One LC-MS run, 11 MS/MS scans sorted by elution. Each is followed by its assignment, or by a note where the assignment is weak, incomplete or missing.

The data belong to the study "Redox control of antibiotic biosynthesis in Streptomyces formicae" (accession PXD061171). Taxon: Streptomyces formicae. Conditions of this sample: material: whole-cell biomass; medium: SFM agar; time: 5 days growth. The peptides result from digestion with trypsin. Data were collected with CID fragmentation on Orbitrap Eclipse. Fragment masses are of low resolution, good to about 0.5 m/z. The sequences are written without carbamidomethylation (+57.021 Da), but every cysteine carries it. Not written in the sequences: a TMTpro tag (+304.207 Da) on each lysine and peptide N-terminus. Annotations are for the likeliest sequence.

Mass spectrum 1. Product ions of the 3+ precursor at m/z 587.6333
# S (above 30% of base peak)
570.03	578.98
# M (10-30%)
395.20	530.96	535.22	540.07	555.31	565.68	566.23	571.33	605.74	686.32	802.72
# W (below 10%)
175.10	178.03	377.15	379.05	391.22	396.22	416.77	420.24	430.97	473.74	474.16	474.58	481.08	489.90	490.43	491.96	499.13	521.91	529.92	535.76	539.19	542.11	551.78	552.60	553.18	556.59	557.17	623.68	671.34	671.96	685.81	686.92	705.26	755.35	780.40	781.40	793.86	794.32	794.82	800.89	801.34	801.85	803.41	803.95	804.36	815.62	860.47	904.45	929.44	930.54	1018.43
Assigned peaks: no ion series assigned
Match: unknown

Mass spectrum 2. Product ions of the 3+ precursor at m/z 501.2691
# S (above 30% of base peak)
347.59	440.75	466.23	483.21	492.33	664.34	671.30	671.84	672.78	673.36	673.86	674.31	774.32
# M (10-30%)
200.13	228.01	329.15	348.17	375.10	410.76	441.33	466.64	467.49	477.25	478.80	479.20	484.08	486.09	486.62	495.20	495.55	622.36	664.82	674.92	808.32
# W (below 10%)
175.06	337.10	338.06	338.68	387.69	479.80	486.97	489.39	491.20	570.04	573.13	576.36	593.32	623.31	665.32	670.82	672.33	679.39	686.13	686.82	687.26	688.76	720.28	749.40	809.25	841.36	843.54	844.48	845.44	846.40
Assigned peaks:
y1 +R	175.06
y4 +VYR	593.32
y5^2 +T	347.59
y7^2 +GE	440.75
b3 +TSE	622.36
b4 +G	679.39
b5 +E	808.32
b9^2	664.34
y3-NH3	477.25
y4-NH3	576.36
prec-H2O^3	495.55
b3+i	623.31
b5+i	809.25
Match: TSEGETVYRR
Estimated probability: 0.70
Other contenders: none

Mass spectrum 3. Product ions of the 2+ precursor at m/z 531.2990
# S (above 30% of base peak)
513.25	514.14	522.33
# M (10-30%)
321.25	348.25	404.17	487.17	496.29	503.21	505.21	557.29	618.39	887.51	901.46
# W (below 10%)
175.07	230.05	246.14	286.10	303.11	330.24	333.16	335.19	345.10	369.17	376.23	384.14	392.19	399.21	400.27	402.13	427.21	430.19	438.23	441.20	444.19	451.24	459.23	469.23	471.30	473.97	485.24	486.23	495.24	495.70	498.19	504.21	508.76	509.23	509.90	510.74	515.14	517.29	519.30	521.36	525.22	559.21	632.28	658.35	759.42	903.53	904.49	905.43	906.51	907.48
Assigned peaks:
y1 +R	175.07
y4 +PGD	444.19
y5 +L	557.29
b1 +A	376.23
b2 +E	505.21
b3 +L	618.39
b6 +PGD	887.51
y3-NH3	330.24
y4-NH3	427.21
b2-H2O	487.17
a1	348.25
prec-H2O^2	522.33
Match: AELPGDR
Estimated probability: 0.25
Other contenders: none

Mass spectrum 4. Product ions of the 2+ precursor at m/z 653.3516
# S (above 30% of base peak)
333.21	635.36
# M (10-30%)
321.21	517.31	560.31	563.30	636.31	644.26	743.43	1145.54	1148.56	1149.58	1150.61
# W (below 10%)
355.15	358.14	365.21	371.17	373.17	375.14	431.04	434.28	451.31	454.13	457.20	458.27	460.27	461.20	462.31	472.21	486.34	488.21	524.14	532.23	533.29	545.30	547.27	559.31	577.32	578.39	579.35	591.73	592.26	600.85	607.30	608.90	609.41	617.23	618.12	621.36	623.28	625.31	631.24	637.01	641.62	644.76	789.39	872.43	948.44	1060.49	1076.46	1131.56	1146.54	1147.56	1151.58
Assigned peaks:
y5	517.31
y7 +PE	743.43
y8 +E	872.43
b1 +E	434.28
b2 +E	563.30
b4 +PE	789.39
b7 +SLA	1060.49
b8 +A	1131.56
b2-H2O	545.30
prec-H2O^2	644.26
Match: EEPESLAAR
Estimated probability: 0.75
Other contenders: none

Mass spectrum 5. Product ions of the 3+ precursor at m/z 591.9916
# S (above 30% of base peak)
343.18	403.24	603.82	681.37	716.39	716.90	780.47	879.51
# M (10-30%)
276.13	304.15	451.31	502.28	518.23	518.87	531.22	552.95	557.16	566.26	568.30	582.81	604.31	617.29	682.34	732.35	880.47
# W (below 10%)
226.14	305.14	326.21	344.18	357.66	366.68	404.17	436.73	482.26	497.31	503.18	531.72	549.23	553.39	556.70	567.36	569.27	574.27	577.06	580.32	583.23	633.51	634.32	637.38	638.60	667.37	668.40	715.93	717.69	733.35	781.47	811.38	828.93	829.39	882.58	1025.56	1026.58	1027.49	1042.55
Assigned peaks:
y3 +PQV	343.18
y5 +PQ	568.30
y7 +SR	811.38
y8 +A	882.58
y9 +C	1042.55
b4	633.51
b5 +V	732.35
b7^2 +CA	482.26
b9^2 +SR	603.82
b11^2 +PQ	716.39
b13^2 +PQ	828.93
y3-NH3	326.21
a3	518.23
y5+i	569.27
b5+i	733.35
Match: ALGSVCASRPQPQV
Estimated probability: 0.90
Other contenders: none
Bonds covered: 7 of 13
Protein's organism: Streptomyces formicae

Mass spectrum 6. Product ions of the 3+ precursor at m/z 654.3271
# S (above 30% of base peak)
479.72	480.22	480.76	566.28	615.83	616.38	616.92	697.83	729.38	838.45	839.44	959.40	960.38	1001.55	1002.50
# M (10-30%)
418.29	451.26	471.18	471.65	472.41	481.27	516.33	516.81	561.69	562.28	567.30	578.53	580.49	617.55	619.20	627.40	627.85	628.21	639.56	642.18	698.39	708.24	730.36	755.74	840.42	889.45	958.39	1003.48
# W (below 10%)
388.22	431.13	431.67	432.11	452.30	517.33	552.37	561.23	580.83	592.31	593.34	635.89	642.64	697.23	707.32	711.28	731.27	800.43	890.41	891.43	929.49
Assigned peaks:
y3 +IYR	451.26
b5	958.39
b6^2 +Y	561.23
y4-H2O	562.28
b6-H2O^2	552.37
b9^2 or y11^2	755.74
Match: M(ox)VYDEYFIEIYR
Estimated probability: 0.40
Other contenders: none

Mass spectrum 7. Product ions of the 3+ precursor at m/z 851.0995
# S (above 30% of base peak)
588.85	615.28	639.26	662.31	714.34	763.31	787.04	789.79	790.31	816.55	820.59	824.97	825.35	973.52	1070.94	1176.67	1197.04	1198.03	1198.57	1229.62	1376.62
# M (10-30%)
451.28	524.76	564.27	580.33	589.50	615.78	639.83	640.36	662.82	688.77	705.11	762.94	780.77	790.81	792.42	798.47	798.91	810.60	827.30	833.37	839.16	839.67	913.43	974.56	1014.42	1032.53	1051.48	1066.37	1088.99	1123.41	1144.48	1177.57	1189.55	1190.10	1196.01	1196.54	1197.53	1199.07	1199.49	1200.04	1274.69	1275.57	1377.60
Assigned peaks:
y7	792.42
y11^2	639.26
y14^2 +GED	790.31
y21^2	1088.99
b8	973.52
b11 +GED	1274.69
b21^2	1189.55
b13^2 or y14-H2O^2	780.77
b8+i	974.56
b11+i	1275.57
Match: AAGGVVVDGEDERAEGFVWGAR
Estimated probability: 0.30
Other contenders: none

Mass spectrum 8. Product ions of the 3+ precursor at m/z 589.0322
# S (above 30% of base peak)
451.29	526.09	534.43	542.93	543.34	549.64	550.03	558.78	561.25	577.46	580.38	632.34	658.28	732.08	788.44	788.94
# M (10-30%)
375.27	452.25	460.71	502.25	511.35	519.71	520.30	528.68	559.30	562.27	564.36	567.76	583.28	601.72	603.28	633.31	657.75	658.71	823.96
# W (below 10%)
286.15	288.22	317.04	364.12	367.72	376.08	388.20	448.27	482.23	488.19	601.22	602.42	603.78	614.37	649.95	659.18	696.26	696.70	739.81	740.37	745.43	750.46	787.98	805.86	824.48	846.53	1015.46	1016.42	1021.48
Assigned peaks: no ion series assigned
Match: no peptide assigned

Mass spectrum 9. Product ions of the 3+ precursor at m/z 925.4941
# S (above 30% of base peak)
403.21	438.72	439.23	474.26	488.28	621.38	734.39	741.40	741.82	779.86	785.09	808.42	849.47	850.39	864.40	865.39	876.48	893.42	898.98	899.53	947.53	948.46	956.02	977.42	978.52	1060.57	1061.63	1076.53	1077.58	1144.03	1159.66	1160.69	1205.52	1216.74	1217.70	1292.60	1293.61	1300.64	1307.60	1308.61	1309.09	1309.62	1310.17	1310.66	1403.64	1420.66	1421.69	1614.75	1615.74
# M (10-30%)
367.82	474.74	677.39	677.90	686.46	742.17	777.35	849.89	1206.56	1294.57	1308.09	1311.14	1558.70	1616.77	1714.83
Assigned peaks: no ion series assigned
Match: no reliable match

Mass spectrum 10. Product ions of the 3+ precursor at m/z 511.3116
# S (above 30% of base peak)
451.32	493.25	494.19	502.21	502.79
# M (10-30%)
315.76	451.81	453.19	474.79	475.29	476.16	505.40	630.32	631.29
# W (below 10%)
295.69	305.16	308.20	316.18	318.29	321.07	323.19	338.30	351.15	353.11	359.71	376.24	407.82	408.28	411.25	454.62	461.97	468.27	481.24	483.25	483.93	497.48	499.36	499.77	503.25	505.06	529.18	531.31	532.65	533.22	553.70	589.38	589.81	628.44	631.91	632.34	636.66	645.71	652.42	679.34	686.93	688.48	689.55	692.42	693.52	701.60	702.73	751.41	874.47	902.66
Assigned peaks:
y5	630.32
y5^2	315.76
y7^2 +PS	407.82
y9^2 +GL	493.25
b1 +A	376.24
b7	902.66
b7^2	451.81
y6^2 or b5^2	359.71
prec-H2O^3	505.40
y5+i	631.29
Match: AATGLPSSVRLR
Estimated probability: 0.35
Other contenders: ILLGLSPATEGR isolated at M+1 [0.30]
Different peptides fit this precursor.

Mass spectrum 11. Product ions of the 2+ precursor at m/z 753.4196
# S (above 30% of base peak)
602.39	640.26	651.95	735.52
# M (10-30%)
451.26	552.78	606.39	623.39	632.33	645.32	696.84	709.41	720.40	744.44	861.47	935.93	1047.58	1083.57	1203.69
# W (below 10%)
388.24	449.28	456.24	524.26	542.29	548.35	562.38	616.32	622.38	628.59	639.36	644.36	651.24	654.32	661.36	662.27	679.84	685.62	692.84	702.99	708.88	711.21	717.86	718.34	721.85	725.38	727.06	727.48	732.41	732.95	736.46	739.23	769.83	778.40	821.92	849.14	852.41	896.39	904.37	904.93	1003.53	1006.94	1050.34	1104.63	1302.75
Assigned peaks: no ion series assigned
Match: unassigned